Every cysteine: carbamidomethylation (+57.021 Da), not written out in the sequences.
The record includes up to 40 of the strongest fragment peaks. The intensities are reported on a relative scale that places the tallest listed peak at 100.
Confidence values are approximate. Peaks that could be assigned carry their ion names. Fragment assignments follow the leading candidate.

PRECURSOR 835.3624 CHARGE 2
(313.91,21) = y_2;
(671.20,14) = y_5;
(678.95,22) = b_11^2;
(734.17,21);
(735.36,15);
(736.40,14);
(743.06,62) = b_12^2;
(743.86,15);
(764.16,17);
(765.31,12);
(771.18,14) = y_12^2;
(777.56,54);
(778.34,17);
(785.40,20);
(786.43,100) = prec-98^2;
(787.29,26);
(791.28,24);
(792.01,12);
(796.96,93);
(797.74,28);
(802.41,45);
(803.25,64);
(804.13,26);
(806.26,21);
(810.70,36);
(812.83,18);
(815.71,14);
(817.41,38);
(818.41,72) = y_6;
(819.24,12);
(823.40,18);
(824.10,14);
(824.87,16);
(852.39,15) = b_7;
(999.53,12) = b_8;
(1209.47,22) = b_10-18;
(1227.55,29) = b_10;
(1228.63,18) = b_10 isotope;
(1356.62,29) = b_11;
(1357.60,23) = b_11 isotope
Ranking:
#1 EIHPYLVM[Oxidation]DLEQS[Phospho]: 0.99
PTMs: oxidation on M8 and phosphorylation on S13
Precursor mass error: -0.2 ppm
Explained intensity: 40%
Protein's organism: Mus musculus
Stretches of unproven order: I2-V7, D9-L10

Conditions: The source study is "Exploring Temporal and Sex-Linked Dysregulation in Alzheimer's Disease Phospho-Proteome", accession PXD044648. Source organism: Mus musculus. Digestion was done with trypsin. Measured on LTQ Orbitrap Elite (CID). MS2 resolution: low (0.5 m/z tolerance).